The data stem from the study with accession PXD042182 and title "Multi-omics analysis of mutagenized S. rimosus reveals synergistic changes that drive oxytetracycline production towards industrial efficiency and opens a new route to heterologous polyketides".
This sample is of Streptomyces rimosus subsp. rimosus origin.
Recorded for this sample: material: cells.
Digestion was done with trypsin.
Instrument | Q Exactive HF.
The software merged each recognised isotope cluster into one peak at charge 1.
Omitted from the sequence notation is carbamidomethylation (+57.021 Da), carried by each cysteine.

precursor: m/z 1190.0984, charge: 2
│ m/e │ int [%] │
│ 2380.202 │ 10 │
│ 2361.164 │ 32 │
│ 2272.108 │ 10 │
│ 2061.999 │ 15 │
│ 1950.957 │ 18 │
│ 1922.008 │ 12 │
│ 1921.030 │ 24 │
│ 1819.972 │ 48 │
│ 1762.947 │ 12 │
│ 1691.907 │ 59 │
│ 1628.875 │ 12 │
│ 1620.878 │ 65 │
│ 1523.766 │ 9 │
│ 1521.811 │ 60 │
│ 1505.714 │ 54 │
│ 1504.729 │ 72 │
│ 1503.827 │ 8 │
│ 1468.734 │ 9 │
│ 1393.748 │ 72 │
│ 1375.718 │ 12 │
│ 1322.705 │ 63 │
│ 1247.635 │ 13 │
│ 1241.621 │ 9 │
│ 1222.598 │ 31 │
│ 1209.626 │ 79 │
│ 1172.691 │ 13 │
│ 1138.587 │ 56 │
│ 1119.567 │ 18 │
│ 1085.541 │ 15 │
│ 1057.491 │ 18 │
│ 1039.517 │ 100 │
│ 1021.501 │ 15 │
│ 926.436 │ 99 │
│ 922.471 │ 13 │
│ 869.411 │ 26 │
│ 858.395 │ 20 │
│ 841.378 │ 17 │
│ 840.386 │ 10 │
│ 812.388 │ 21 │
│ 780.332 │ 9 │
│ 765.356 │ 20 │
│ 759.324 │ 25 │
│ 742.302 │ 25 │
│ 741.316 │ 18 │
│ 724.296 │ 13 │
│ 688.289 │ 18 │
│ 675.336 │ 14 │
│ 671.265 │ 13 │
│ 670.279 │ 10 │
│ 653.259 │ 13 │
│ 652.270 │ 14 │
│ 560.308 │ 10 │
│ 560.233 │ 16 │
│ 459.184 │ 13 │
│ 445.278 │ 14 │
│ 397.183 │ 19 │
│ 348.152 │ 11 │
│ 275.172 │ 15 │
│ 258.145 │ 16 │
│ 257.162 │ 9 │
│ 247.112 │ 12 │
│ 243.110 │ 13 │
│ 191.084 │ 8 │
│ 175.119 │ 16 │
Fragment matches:
243.110	internal NQ
257.162	y2-H2O
258.145	y2-NH3
275.172	y2
445.278	y4
459.184	b4
560.233	b5
560.308	y5
670.279	b7-H2O
671.265	b7-NH3
675.336	y6
688.289	b7
741.316	b8-H2O
742.302	b8-NH3
759.324	b8
812.388	y7
840.386	b9-H2O
841.378	b9-NH3
858.395	b9
869.411	y8
926.436	y9
1021.501	y10-H2O
1039.517	y10
1057.491	b11
1138.587	y11
1209.626	y12
1241.621	b13
1322.705	y13
1375.718	y14-H2O
1393.748	y14
1521.811	y15
1620.878	y16
1691.907	y17
1762.947	y18
1819.972	y19
1921.030	y20
Top candidate: DTNQTGAAVQALAVLGGHDDAVQK
Conf.: 99%
Molecular formula: C99H163N31O37; Precursor error: -0.2 ppm; Explained intensity: 69%; Backbone bonds with an ion: 18 of 23; Observed mass: 2378.182 Da; Order not shown by the fragments: D1-Q4, A21-V22, Q23-K24